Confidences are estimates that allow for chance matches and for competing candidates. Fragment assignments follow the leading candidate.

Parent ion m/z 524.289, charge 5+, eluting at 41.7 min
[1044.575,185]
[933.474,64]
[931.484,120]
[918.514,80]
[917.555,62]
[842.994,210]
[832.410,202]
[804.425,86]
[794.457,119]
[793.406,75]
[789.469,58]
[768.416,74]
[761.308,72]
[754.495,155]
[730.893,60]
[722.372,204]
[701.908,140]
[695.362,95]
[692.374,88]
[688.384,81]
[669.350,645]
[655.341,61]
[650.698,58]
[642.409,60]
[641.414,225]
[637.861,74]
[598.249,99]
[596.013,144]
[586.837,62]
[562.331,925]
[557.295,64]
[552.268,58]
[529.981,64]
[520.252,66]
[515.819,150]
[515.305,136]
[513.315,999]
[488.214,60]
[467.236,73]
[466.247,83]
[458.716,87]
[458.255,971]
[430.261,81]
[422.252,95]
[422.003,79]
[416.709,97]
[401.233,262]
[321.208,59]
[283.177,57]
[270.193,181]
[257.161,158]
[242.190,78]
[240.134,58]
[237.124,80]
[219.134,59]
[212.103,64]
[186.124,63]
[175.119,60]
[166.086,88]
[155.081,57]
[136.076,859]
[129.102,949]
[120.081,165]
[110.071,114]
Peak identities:
175.12	y1+ +R
513.32	y4+ +PIQ
257.16	y4++
641.41	y5+ +K
321.21	y5++
754.50	y6+ +L
917.56	y7+ +Y
515.82	y8++ +L
637.86	y10++ +ED
701.91	y11++ +K
794.46	y13++ +GK
529.98	y13+++
842.99	y14++ +P
562.33	y14+++
596.01	y15+++ +T
688.38	y17+++ +NY
270.19	b2+ +RI
401.23	b3+ +M
458.26	b4+ +G
669.35	b6+ +PN
832.41	b7+ +Y
416.71	b7++
467.24	b8++ +T
458.72	b8-NH3++
430.26	a4+
804.43	a7+
155.08	int GP
186.12	int GK
212.10	int PN
283.18	int PGK
655.34	int PGKKED
136.08	Imm-Y
Match: RIMGPNYTPGKKEDLYLKPIQR
Match confidence: 0.99
Could also be: none in contention
Backbone bonds with an ion: 16 of 21 | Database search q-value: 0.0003 | Protein match: Elongation factor 2 (EEF2, P13639) | Residues: 428-449 | Organism: Homo sapiens | Neutral mass: 2616.409 Da | Residues whose order the peaks leave open: R1-I2, G10-K11, E13-D14, P19-Q21

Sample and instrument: Organisms in this study: Escherichia coli and Homo sapiens. A549 cells infected with Salmonella enterica; MAPP proteasome-peptide isolation, proteasome pull-down and whole-cell extract; trypsin digestion for shotgun; label-free LC-MS/MS on Orbitrap Exploris 480. No protease step here; the peptides were measured undigested. Note that the data were acquired on Orbitrap Exploris 480 with HCD fragmentation.